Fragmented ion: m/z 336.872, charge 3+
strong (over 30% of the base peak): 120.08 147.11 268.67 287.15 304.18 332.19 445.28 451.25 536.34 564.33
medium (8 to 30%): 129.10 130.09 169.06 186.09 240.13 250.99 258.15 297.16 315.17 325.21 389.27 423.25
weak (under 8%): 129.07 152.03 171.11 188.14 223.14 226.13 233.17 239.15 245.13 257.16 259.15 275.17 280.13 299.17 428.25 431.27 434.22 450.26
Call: FRFLIGQK
Chance of being right: 99%
Mods: none
Calculated mass: 1007.5916 Da
Intensity explained: 81%
Cleavages seen: 7 of 7
Taxon: Homo sapiens
Neutral mass: 1007.594 Da
Residues the ladder does not order: none
Peak labels: 147.11 [y1]; 275.17 [y2]; 332.19 [y3]; 445.28 [y4]; 223.14 [y4^2+]; 431.27 [y7^2+]; 304.18 [b2]; 451.25 [b3]; 226.13 [b3^2+]; 564.33 [b4]; 129.10 [y1-18]; 130.09 [y1-17]; 257.16 [y2-18]; 258.15 [y2-17]; 315.17 [y3-17]; 428.25 [y4-17]; 287.15 [b2-17]; 434.22 [b3-17]; 423.25 [a3]; 536.34 [a4]; 171.11 [int IG]; 186.09 [int GQ]; 299.17 [int IGQ]; 120.08 [immonium F]

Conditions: Species sampled: Homo sapiens. Protein digestion was performed with trypsin. Fragment ions were generated by HCD.